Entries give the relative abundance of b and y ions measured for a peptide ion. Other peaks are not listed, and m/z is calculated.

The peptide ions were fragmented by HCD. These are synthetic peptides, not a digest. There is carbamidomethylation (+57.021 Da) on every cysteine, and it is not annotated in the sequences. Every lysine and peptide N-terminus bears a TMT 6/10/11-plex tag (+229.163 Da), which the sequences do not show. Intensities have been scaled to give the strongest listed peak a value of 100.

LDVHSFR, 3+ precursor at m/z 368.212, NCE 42
175.119;52 [y1+] 273.643;6 [y4++] 322.187;9 [y2+] 343.254;31 [b1+] 409.219;39 [y3+] 458.281;100 [b2+]
546.278;5 [y4+] 557.350;2 [b3+] 645.347;1 [y5+]

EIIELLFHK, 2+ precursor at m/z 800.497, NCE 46
359.213;100 [b1+] 376.276;47 [y1+] 472.297;58 [b2+] 513.335;31 [y2+] 585.381;36 [b3+] 660.403;15 [y3+]
714.424;90 [b4+] 773.487;6 [y4+] 827.508;37 [b5+] 886.571;3 [y5+] 940.592;12 [b6+] 1015.614;2 [y6+]

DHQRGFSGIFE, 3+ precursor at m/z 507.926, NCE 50
148.060;77 [y1+] 241.632;4 [b2++] 295.129;20 [y2+] 305.661;10 [b3++] 345.197;100 [b1+] 383.712;14 [b4++]
412.222;9 [b5++] 482.256;36 [b2+] 485.756;6 [b6++] 520.762;6 [y9++] 529.272;12 [b7++] 557.783;9 [b8++]
610.315;15 [b3+] 766.416;1 [b4+] 1040.516;2 [y9+] 1114.559;2 [b8+]

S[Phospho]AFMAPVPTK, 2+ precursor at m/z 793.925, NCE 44
376.276;53 [y1+] 397.169;14 [b1+] 468.206;2 [b2+] 477.323;14 [y2+] 574.376;100 [y3+] 615.274;9 [b3+]
673.445;6 [y4+] 746.315;5 [b4+] 770.497;12 [y5+] 817.352;2 [b5+] 841.534;4 [y6+]

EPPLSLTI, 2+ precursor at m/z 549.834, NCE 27
132.102;9 [y1+] 233.150;92 [y2+] 346.234;8 [y3+] 359.213;9 [b1+] 456.266;7 [b2+] 666.402;39 [b4+]
753.434;100 [b5+] 866.518;81 [b6+] 967.566;8 [b7+]

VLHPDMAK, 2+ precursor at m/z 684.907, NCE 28
329.239;32 [b1+] 376.276;8 [y1+] 395.720;2 [y5++] 442.323;51 [b2+] 447.313;6 [y2+] 464.250;6 [y6++]
520.792;7 [y7++] 578.353;31 [y3+] 579.382;77 [b3+] 693.380;7 [y4+] 790.433;100 [y5+] 791.461;41 [b5+]
922.502;2 [b6+] 927.492;23 [y6+] 993.539;3 [b7+] 1040.576;15 [y7+]

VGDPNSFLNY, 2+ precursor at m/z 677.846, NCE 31
182.081;10 [y1+] 296.124;27 [y2+] 329.239;4 [b1+] 386.260;2 [b2+] 409.208;4 [y3+] 501.287;100 [b3+]
598.340;8 [b4+] 712.383;34 [b5+] 799.415;94 [b6+] 946.483;97 [b7+] 1059.567;51 [b8+] 1173.610;6 [b9+]

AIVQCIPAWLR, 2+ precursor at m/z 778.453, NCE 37
175.119;57 [y1+] 288.203;9 [y2+] 301.207;100 [b1+] 414.291;76 [b2+] 474.282;7 [y3+] 513.360;43 [b3+]
545.319;3 [y4+] 641.418;36 [b4+] 642.372;37 [y5+] 755.456;14 [y6+] 801.449;57 [b5+] 914.533;42 [b6+]
1011.586;2 [b7+] 1043.546;32 [y8+] 1082.623;18 [b8+] 1142.614;42 [y9+] 1255.698;28 [y10+] 1268.702;2 [b9+]
1381.786;8 [b10+]

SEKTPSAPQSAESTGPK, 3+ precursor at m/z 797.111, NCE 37
237.168;3 [y2++] 316.202;1 [y4++] 317.202;6 [b1+] 376.276;14 [y1+] 402.255;7 [b3++] 446.245;9 [b2+]
452.779;24 [b4++] 473.328;47 [y2+] 501.305;1 [b5++] 530.350;64 [y3+] 544.821;67 [b6++] 580.340;100 [b7++]
615.830;21 [y10++] 628.866;10 [b8++] 631.398;36 [y4+] 651.349;1 [y11++] 692.895;54 [b9++] 718.430;57 [y5+]
736.411;46 [b10++] 743.391;3 [y13++] 771.930;30 [b11++] 803.503;9 [b3+] 836.451;39 [b12++] 847.472;31 [y6+]
879.967;13 [b13++] 904.550;14 [b4+] 918.509;21 [y7+] 930.491;6 [b14++] 959.002;4 [b15++] 972.544;3 [y15++]
1005.541;31 [y8+] 1037.065;1 [y16++] 1088.635;13 [b6+] 1133.600;6 [y9+] 1159.672;24 [b7+] 1230.653;24 [y10+]
1301.690;3 [y11+] 1485.775;4 [y13+]